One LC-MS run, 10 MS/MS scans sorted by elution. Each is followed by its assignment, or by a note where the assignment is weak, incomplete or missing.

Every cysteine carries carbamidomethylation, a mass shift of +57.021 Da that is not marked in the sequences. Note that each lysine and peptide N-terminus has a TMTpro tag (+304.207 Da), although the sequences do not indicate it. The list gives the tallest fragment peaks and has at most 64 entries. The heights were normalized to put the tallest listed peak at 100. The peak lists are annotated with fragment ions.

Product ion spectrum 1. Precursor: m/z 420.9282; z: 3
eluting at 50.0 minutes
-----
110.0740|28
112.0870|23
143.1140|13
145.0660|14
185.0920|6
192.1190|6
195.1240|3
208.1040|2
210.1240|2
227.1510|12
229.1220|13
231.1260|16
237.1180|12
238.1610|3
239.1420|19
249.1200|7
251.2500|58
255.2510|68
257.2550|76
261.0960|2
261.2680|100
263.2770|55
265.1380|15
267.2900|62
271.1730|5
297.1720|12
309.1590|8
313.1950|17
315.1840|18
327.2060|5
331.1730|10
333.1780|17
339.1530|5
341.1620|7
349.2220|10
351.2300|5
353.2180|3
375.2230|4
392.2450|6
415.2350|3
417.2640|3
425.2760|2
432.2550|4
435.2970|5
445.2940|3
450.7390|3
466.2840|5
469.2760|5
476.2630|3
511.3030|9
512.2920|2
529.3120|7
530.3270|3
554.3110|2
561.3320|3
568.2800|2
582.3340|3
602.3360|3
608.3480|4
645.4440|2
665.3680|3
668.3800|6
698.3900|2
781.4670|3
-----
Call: unknown

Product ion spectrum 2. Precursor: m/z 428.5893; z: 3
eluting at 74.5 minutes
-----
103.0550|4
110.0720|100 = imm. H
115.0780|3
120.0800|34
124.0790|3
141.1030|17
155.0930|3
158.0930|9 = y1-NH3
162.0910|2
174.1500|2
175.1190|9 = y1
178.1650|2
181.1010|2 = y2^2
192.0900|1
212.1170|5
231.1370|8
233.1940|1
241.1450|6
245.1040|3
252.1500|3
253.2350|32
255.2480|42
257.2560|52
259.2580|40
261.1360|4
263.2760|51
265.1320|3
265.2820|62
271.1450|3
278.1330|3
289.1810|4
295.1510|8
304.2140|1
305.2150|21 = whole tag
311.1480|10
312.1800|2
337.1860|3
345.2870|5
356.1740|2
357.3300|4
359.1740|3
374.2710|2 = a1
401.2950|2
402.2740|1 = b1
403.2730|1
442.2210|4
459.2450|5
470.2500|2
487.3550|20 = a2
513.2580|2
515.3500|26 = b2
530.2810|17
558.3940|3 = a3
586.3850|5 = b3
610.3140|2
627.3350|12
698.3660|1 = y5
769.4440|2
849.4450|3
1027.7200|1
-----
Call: PLAHLSWR (prob. 25%)

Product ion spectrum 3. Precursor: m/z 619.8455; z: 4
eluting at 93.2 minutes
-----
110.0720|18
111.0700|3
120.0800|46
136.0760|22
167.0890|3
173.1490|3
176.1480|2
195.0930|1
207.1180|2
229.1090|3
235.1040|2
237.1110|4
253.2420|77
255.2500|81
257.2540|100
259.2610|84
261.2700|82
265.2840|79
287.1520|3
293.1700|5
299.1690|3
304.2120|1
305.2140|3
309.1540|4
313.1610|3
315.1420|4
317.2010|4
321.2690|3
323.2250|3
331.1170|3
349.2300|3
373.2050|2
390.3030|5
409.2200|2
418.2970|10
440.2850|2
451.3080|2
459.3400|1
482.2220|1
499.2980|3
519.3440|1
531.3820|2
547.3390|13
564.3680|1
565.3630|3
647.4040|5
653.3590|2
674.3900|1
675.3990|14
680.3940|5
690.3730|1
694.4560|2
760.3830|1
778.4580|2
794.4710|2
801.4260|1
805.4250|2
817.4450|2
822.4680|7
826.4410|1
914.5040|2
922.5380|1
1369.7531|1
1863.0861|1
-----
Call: no confident match

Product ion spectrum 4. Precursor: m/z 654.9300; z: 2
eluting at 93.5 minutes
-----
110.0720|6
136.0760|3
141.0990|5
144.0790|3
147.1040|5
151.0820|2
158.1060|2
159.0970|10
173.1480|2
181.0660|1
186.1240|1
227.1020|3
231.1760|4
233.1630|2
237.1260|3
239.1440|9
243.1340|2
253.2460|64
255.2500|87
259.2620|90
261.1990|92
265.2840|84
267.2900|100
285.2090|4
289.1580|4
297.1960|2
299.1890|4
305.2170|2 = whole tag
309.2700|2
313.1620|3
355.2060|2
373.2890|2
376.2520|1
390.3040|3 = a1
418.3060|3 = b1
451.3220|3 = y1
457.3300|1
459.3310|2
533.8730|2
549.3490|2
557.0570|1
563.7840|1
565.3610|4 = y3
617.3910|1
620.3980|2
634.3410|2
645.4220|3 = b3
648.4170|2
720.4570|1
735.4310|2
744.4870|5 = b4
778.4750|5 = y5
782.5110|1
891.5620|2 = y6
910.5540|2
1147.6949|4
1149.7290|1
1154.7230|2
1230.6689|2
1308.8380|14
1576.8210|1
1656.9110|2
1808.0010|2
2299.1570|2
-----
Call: IINVGGK (prob. 65%)

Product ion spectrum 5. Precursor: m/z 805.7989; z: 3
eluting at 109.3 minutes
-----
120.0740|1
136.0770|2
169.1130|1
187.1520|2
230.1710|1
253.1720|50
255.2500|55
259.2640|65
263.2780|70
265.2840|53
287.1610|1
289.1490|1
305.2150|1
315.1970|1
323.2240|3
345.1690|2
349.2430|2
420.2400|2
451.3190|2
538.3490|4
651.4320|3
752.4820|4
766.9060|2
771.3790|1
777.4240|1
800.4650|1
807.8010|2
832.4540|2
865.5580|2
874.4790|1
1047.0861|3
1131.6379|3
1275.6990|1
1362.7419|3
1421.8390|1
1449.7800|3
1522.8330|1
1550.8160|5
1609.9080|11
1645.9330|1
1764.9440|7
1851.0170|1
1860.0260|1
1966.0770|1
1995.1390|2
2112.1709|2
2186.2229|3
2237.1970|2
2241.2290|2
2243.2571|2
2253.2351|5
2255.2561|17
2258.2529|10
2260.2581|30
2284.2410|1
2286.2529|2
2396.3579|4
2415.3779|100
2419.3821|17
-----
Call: not identified

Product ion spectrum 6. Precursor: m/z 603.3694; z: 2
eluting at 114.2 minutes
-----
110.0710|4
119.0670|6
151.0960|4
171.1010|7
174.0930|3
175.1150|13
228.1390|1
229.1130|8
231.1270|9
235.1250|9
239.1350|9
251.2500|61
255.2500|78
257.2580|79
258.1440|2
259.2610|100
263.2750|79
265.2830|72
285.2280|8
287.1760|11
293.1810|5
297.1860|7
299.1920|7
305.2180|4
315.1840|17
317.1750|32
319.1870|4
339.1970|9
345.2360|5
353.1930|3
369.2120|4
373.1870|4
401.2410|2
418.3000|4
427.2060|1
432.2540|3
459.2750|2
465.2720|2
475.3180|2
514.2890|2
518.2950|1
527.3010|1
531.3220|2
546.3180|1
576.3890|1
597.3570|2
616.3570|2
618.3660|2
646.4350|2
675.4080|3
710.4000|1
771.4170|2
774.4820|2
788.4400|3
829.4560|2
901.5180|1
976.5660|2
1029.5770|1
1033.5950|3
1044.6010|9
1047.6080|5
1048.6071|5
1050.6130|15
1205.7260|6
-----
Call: not identified

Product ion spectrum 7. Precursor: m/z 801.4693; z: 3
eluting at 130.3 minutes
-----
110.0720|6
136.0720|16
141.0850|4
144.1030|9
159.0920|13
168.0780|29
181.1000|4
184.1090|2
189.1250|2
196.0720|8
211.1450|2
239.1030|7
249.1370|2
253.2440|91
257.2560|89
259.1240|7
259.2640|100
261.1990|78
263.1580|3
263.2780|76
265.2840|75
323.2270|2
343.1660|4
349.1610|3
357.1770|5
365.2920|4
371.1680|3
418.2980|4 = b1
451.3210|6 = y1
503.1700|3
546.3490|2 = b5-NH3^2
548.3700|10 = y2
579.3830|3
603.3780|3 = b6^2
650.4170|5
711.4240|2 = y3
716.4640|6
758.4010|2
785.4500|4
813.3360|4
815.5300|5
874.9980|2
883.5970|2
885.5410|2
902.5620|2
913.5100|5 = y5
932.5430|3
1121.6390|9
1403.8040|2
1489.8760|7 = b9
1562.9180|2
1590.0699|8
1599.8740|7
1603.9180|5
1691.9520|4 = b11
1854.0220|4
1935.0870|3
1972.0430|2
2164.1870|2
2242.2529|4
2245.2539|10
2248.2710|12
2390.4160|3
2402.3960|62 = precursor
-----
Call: LGNKSPNGISDYPK (prob. 40%)

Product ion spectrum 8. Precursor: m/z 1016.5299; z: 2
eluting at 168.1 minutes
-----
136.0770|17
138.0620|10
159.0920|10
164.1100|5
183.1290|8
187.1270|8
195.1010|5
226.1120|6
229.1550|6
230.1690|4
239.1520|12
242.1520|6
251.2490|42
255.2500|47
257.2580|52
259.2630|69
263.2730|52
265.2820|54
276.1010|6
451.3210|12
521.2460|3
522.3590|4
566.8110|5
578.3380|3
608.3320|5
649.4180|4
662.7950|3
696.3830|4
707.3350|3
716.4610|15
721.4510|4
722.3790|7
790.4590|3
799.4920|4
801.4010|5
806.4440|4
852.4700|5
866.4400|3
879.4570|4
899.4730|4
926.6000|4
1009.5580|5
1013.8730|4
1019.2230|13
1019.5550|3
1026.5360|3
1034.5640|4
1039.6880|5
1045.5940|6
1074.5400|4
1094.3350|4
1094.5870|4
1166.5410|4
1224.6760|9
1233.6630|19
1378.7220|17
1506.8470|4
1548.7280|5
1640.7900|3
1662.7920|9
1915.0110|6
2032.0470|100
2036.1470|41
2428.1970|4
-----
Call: not identified

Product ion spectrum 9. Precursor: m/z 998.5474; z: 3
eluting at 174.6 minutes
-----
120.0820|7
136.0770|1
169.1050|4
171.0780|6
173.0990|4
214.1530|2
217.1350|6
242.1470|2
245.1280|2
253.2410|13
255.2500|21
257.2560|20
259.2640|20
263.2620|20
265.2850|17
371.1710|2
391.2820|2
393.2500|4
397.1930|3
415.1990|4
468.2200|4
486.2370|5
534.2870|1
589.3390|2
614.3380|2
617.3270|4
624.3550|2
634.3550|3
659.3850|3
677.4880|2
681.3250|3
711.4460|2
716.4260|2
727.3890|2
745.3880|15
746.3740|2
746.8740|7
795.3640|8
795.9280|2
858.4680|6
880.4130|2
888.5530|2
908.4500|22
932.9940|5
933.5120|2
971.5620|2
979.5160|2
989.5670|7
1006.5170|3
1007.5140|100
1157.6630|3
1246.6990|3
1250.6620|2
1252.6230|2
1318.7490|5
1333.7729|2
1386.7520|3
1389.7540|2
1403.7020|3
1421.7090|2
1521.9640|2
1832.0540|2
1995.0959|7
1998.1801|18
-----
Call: none found

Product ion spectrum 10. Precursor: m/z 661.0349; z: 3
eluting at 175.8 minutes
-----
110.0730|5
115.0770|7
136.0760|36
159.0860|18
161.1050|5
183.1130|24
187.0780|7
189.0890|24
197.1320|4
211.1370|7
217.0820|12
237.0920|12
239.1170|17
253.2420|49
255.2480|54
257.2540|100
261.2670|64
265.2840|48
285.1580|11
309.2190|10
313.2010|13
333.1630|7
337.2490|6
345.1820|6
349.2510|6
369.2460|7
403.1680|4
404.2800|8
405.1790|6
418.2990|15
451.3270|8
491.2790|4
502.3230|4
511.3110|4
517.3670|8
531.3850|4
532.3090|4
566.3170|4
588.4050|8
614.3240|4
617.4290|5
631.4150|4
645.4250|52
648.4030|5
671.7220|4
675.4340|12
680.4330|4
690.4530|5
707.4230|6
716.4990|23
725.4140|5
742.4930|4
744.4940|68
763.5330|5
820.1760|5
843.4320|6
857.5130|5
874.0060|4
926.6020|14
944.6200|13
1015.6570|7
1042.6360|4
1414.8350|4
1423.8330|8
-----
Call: not identified

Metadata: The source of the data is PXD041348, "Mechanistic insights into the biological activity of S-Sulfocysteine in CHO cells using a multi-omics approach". This sample is of Cricetulus griseus origin. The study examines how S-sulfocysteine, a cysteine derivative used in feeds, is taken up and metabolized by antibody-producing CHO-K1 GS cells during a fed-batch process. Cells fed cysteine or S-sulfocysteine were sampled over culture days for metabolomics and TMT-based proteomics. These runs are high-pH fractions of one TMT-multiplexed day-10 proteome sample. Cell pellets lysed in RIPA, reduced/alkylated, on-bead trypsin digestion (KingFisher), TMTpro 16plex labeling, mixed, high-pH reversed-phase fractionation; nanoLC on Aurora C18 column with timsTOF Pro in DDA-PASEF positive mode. Digestion was done with trypsin. Instrument used: timsTOF Pro.